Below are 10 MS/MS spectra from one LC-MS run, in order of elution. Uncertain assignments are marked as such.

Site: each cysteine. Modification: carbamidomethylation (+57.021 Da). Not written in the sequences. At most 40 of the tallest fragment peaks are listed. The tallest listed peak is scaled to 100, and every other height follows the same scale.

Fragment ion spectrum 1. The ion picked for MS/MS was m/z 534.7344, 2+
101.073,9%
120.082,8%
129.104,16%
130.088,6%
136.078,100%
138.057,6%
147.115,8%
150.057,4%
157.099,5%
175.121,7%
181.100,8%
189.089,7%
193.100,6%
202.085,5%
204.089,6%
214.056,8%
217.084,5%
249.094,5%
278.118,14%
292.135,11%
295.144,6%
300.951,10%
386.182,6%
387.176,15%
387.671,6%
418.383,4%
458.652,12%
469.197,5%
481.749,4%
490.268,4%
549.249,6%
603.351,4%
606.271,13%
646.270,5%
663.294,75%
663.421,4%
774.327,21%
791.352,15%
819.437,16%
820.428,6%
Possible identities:
  GGYQGGYNN[Ammonia-loss]R 35%
  GGYQGGYN[Ammonia-loss]NR 35%
  anything else 30%
Positional isomers that this scan does not fully resolve.
Fragment ions, assuming the first:
101.073  Q immonium
136.078  Y immonium
175.121  y1+
278.118  b3+
292.135  YQ internal
386.182  y3+
387.671  y7-NH3++
469.197  y8-NH3++
549.249  y4+
606.271  y5+
646.270  y6-NH3+
663.294  y6+
774.327  y7-NH3+
791.352  y7+

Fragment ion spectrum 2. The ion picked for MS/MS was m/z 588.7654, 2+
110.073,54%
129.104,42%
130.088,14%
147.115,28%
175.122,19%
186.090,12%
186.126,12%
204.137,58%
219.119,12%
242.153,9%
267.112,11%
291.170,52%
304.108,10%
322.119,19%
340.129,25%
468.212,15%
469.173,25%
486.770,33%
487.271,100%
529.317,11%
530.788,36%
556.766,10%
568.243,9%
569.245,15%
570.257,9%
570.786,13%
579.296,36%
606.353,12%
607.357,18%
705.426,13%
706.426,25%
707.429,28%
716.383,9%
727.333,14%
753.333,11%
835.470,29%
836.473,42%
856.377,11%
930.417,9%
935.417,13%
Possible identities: unassigned

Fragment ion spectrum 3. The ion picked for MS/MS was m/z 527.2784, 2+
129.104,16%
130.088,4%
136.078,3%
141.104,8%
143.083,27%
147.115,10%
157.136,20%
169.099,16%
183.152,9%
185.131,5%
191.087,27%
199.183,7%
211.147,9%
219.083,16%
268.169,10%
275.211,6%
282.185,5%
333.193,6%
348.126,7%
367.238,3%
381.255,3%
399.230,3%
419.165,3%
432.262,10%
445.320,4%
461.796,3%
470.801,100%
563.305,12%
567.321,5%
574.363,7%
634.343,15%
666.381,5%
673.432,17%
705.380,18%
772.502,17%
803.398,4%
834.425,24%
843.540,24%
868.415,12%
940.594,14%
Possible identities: no reliable match

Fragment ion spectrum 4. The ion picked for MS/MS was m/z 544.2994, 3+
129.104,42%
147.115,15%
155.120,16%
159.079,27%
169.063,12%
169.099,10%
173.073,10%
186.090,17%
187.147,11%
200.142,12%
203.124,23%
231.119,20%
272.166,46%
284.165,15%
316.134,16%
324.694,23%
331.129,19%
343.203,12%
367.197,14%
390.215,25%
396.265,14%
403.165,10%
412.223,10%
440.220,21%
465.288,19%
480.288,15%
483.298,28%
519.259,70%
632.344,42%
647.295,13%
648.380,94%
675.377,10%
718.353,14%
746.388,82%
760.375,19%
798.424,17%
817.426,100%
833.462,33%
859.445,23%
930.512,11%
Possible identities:
  GIPSRMGLVLDMSPR isolated at M+2 60%
  anything else 40%
Fragment ions:
718.353  y6+
817.426  y7+
930.512  y8+

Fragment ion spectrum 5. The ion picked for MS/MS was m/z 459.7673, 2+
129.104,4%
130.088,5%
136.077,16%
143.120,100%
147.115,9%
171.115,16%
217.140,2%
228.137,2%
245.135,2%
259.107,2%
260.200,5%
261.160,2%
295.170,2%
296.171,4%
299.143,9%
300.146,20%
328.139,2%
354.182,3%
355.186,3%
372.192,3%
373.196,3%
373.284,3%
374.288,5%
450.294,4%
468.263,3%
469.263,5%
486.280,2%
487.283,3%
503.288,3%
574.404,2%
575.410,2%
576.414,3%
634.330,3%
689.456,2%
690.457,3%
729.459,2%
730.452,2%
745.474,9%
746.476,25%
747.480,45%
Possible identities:
  GILMIENK isolated at M+1 98%
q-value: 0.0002
Protein match: ANTAR domain-containing response regulator (RAK27_04040, A0AAW9K3L4)
Fragment ions:
129.104  y1-H2O+
130.088  y1-NH3+
143.120  a2+
147.115  y1+
171.115  b2+
217.140  LM-CO internal
245.135  LM internal
261.160  y2+
372.192  y3-H2O+
503.288  y4+
634.330  y5+

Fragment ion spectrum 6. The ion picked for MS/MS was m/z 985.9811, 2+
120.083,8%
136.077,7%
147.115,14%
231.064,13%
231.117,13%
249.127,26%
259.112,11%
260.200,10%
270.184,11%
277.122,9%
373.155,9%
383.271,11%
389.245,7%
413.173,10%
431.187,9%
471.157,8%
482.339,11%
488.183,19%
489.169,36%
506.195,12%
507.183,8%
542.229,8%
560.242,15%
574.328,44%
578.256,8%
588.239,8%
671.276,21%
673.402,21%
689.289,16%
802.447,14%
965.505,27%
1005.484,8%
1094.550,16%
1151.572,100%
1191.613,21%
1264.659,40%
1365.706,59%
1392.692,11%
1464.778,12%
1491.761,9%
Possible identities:
  EFNDVTLGEYEVGQEIK isolated at M+1 55%
  EFN[Deamidated]DVTLGEYEVGQEIK 15%
  anything else 30%
The extra dalton could be deamidation or an isotope peak.
Fragment ions, assuming the first:
120.083  F immonium
136.077  Y immonium
147.115  y1+
249.127  a2+
259.112  b2-H2O+
260.200  y2+
277.122  b2+
373.155  b3-H2O+
389.245  y3+
488.183  b4-H2O+
489.169  b4-NH3+
506.195  b4+
574.328  y5+
588.239  b5-NH3+
673.402  y6+
689.289  b6-NH3+
802.447  y7+
965.505  y8+
1094.550  y9+
1151.572  y10+
1264.659  y11+
1365.706  y12+
1464.778  y13+

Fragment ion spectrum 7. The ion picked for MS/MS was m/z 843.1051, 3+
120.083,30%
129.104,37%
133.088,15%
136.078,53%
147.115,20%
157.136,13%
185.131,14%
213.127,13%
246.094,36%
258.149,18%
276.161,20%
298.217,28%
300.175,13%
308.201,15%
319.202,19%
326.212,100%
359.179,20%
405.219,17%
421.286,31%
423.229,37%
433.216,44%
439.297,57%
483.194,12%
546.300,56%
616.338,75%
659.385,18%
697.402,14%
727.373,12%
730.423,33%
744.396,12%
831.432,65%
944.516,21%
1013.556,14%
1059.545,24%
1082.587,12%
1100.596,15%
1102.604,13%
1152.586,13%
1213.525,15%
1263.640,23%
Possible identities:
  ALGQIKEMAASYGFDISQPAETAK isolated at M+1 90%
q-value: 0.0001
Protein match: Formate acetyltransferase (pflB, A0AAW9KBM5)
Fragment ions:
120.083  F immonium
129.104  y1-H2O+
136.078  Y immonium
147.115  y1+
157.136  a2+
185.131  b2+
319.202  y3+
433.216  GFDI internal
483.194  YGFD internal
616.338  y6+
727.373  y7-NH3+
744.396  y7+
831.432  y8+
944.516  y9+
1013.556  b10+
1059.545  y10+
1082.587  b11-H2O+
1100.596  b11+
1263.640  precursor++

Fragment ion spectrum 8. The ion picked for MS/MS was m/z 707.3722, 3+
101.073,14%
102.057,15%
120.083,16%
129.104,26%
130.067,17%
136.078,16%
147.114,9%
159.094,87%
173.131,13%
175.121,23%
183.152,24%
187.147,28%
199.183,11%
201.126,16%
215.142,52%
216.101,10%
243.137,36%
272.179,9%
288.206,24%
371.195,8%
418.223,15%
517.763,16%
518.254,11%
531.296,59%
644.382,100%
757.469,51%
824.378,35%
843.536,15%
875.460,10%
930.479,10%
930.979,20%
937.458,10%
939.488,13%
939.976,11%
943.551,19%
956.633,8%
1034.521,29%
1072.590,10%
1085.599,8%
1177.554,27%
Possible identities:
  AKEGEWIGTLPIGYADGWR isolated at M+1 85%
  anything else 15%
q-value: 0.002
Protein match: Alanine racemase (alr, A0AAW9JZ65)
Fragment ions:
102.057  E immonium
136.078  Y immonium
159.094  W immonium
175.121  y1+
418.223  y3+
517.763  y9++
824.378  y7+
937.458  y8+
1034.521  y9+

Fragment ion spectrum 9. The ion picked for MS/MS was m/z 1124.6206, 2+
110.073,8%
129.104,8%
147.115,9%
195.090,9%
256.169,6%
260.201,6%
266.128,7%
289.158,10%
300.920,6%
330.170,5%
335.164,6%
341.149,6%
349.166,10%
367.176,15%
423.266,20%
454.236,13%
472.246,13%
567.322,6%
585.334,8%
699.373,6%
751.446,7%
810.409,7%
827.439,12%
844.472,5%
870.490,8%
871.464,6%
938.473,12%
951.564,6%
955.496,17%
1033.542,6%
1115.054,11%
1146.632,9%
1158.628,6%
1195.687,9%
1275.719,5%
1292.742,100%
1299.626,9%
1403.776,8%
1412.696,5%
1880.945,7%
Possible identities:
  AALSELNQQPPFSLNTIYIK isolated at M+1 99%
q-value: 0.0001
Protein match: Uncharacterized protein (RAK27_02675, A0AAW9JQF5)
Fragment ions:
129.104  y1-H2O+
147.115  y1+
256.169  b3+
260.201  y2+
330.170  LSE internal
423.266  y3+
454.236  b5-H2O+
472.246  b5+
567.322  b6-H2O+
585.334  b6+
699.373  b7+
751.446  y6+
810.409  b8-NH3+
827.439  b8+
938.473  b9-NH3+
951.564  y8+
955.496  b9+
1195.687  y10+
1275.719  y11-NH3+
1292.742  y11+
1403.776  y12-NH3+

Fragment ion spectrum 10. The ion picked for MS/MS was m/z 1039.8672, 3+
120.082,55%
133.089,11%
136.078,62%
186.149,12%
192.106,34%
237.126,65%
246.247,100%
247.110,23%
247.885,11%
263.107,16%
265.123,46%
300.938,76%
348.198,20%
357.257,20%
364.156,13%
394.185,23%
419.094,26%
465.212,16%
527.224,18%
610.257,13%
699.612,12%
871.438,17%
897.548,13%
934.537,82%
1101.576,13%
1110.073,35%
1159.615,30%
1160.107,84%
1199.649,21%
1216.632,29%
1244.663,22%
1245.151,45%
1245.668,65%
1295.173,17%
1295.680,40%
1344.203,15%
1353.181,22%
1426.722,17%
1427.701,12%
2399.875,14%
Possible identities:
  YTFDTGIVETIEWYQANEAWWRPLK isolated at M+1 90%
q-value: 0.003
Protein match: dTDP-glucose 4,6-dehydratase (rfbB, A0AAW9K6B7)
Fragment ions:
120.082  F immonium
136.078  Y immonium
237.126  a2+
247.110  b2-H2O+
265.123  b2+
357.257  y3+
364.156  TFD internal
394.185  b3-H2O+
527.224  b4+
610.257  b5-H2O+
1101.576  y17-H2O++
1160.107  y18++
1199.649  y9+
1216.632  y19++
1245.151  y20++
1295.680  y21++
1344.203  y22-H2O++
1353.181  y22++
1426.722  y23++

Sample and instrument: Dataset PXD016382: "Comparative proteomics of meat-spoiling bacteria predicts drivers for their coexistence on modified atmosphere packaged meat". Recorded for this sample: material: bacterial cells; medium: meat simulation medium; time: exponential growth phase. Digestion of the proteins employed trypsin. For these measurements the instrument was Q Exactive HF-X and fragmentation was done by HCD.